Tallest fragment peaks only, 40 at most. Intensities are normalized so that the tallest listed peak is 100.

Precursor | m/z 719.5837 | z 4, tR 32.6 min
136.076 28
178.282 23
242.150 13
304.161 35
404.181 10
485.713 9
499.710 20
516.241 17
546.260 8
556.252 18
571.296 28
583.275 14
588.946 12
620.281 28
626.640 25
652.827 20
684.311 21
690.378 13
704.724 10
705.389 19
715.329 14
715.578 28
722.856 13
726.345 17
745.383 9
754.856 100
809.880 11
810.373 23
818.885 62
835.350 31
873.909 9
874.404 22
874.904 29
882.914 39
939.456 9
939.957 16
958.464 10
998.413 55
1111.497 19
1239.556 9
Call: SEDKM[+15.9949]DLYLQQGM[+15.9949]YGPLETKPDER 90%
Modified residues: oxidation on M5 and oxidation on M13 | Calculated mass: 2874.3052 Da | Precursor mass error: +0.2 ppm | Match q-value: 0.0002 | From protein: Uncharacterized protein YueI (yueI, O32092) | Position in protein: 2-25 | Organism: Bacillus subtilis | Observed mass: 2874.306 Da
Assigned peaks: [(754.856, "y13++"), (818.885, "y14++"), (998.413, "b8"), (882.914, "y15++"), (304.161, "y2"), (835.350, "b7"), (874.904, "y15-NH3++ isotope"), (571.296, "y10++"), (136.076, "immonium Y"), (620.281, "b10++"), (715.578, "parent-NH3++++ isotope"), (626.640, "y16+++"), (810.373, "y14-NH3++"), (874.404, "y15-NH3++"), (684.311, "b11++"), (499.710, "b8++"), (652.827, "y11++"), (1111.497, "b9"), (556.252, "b9++"), (516.241, "y4"), (726.345, "y12++"), (939.957, "y16++ isotope"), (715.329, "parent-NH3++++"), (242.150, "internal LQ"), (722.856, "y13-CH4SO++"), (588.946, "y15+++"), (809.880, "y14-H2O++"), (1239.556, "b10"), (873.909, "y15-H2O++"), (939.456, "y16++"), (745.383, "y6"), (546.260, "y14+++")]

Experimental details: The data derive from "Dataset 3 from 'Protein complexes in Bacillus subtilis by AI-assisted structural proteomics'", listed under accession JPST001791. Sample organism: Bacillus subtilis subsp. subtilis str. 168. Recorded for this sample: strain: 168; material: cells, soluble proteome; treatment: in-cell crosslinking with DSSO; extract: crosslinked peptides enriched by cation exchange and size exclusion chromatography. Peptides were generated by digestion with trypsin. The spectra were recorded on Orbitrap Fusion Lumos.